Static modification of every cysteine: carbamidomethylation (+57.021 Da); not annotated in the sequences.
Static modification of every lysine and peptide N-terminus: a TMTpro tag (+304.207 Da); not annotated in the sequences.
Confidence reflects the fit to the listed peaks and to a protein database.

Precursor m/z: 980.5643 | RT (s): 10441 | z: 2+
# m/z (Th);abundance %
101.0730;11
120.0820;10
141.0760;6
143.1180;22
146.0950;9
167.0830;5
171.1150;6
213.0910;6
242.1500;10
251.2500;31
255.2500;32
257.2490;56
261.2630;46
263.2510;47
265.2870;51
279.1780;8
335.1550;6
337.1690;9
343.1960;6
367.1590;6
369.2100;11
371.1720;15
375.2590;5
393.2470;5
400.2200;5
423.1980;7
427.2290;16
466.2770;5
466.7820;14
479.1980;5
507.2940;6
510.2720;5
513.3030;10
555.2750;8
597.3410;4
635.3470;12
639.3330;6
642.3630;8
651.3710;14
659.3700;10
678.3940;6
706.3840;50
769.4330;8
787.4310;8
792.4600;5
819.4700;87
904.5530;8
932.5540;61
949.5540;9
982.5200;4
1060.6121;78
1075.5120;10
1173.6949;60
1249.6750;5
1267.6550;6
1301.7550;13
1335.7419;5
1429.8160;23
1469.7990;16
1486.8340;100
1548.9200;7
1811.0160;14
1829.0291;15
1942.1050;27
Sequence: AMQALLQIQQGLQTL
ID confidence: almost certain
Molecular formula: C80[13C]7H151N21[15N]2O25S
Precursor error: -0.4 ppm
Intensity explained: 52%
Backbone bonds with an ion: 11 of 14
Termini: one end was not made by the enzyme
Stretches of unproven order: A1-M2, L12-T14
Peaks accounted for: 1486.8340 b11, 819.4700 b5, 1060.6121 b7, 932.5540 b6, 1173.6949 b8, 706.3840 b4, 1429.8160 b10, 427.2290 internal IQQG, 1469.7990 b11-NH3, 1829.0291 b14, 1811.0160 b14-H2O, 1301.7550 b9, 635.3470 b3, 242.1500 internal LQ, 513.3030 y5-H2O, 659.3700 y6, 787.4310 y7, 904.5530 a6, 678.3940 a4, 507.2940 b2, 343.1960 y3-H2O, 400.2200 internal GLQT

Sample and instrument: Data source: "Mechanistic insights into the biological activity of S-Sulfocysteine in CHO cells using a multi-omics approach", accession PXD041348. Material from Cricetulus griseus was analysed. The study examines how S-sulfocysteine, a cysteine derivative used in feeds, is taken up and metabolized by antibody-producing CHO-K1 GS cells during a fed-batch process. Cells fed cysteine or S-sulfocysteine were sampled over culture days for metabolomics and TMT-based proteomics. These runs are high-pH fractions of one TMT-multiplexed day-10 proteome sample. Sample details: run type: fraction series; strain: CHO-K1 GS; material: cells; extract: tryptic peptides, high pH reversed-phase fraction; fraction: fraction 4. Proteolysis: trypsin. Instrument | timsTOF Pro.